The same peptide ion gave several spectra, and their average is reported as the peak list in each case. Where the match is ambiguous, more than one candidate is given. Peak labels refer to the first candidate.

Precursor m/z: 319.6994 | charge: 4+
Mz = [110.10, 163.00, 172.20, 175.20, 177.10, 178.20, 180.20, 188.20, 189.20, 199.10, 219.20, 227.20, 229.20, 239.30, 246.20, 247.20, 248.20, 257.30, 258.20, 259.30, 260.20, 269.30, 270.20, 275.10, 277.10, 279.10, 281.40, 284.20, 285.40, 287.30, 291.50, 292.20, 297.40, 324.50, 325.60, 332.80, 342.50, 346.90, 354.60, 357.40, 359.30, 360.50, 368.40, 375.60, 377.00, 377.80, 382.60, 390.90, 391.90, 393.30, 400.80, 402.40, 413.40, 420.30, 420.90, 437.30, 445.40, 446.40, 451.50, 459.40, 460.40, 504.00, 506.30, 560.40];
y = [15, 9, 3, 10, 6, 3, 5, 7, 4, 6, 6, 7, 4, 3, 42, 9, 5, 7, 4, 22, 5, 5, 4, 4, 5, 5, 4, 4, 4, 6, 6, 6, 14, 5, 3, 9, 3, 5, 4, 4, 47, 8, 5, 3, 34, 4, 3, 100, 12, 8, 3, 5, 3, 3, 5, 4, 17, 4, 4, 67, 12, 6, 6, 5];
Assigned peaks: 175.20 = y1, 246.20 = y2, 359.30 = y3, 332.80 = y6(2+), 357.40 = b3, 390.90 = b7(2+), 459.40 = b8(2+), 110.10 = immonium H
Sequence: RLSVRPAHLAR
How sure: 99%
Mods: none
Intensity explained: 45%
Bond coverage: 6 of 10
Taxon: Escherichia coli
Stretches of unproven order: R1-S3, V4-R5, P6-A7

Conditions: The biological source of the sample is Escherichia coli. Spectra were acquired by CID fragmentation. MS2 resolution: low (0.5 m/z tolerance).